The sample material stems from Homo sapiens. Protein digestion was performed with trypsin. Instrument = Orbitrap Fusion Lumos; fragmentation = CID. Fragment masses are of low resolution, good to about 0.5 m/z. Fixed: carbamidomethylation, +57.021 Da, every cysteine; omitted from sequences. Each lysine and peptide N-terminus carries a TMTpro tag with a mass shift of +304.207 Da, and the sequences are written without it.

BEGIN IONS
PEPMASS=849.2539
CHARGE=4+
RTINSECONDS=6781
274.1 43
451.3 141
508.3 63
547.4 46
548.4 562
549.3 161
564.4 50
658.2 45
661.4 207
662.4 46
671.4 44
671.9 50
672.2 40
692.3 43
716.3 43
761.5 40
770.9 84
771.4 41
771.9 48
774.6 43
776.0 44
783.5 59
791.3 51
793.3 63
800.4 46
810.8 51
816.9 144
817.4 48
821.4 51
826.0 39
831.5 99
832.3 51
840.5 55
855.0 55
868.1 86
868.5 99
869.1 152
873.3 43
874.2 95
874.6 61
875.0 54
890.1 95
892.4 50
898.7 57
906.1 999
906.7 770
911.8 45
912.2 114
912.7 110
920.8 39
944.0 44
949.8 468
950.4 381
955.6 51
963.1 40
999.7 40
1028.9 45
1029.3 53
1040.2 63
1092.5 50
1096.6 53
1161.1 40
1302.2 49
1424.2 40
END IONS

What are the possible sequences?
ALGLGVEQLPVVFEDVVLHQATILPK
Posterior probability: 0.99

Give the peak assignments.
- y1+ +K, 451.3
- y2+ +P, 548.4
- y3+ +L, 661.4
- y4+ +I, 774.6
- y22+++, 912.7
- y23+++ +L, 950.4
- y22-H2O+++, 906.7
- y2+ iso1, 549.3
- y3+ iso1, 662.4

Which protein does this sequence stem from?
Fatty acid synthase (FASN, P49327), residues 902 to 927.

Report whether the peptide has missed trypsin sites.
Zero.

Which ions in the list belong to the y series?
y1, y2, y3, y4, y22 and y23.